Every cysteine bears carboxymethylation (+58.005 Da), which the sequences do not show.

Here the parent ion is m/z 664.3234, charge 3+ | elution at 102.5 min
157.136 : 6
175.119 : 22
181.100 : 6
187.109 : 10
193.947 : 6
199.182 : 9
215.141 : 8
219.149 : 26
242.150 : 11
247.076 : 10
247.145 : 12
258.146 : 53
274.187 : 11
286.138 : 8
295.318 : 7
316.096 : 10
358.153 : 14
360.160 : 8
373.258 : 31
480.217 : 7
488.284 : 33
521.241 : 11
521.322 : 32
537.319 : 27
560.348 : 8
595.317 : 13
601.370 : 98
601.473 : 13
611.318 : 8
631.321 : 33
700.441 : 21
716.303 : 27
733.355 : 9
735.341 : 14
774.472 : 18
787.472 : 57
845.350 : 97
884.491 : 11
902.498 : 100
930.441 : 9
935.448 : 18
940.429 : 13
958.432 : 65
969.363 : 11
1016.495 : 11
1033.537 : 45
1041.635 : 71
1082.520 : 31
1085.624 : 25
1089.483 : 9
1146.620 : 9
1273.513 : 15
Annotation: 175.119 = y1 | 274.187 = y2 | 373.258 = y3 | 488.284 = y4 | 601.370 = y5 | 700.441 = y6 | 787.472 = y7 | 902.498 = y8 | 1033.537 = y9 | 1146.620 = y10 | 358.153 = b3 | 716.303 = b7 | 845.350 = b8 | 958.432 = b9 | 1089.483 = b10 | 884.491 = y8-H2O | 940.429 = b9-H2O | 1273.513 = b12-H2O | 930.441 = a9 | 187.109 = int. SV | 247.076 = int. MD | 360.160 = int. LMD
Rank 1: GHYTEGAELMDSVLDVVR
Conf.: 99%
Other contenders: none
Mods: none; Precursor mass error: +0.9 ppm; Matched intensity: 58%; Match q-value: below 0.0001; Measured neutral mass: 1989.948 Da

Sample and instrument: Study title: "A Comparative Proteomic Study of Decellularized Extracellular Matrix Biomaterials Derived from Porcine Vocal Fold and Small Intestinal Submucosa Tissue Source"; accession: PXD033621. Taxon: Sus scrofa. Sample conditions: material: vocal fold; treatment: decellularized. The digest was prepared with trypsin. Acquisition was done on Orbitrap Fusion.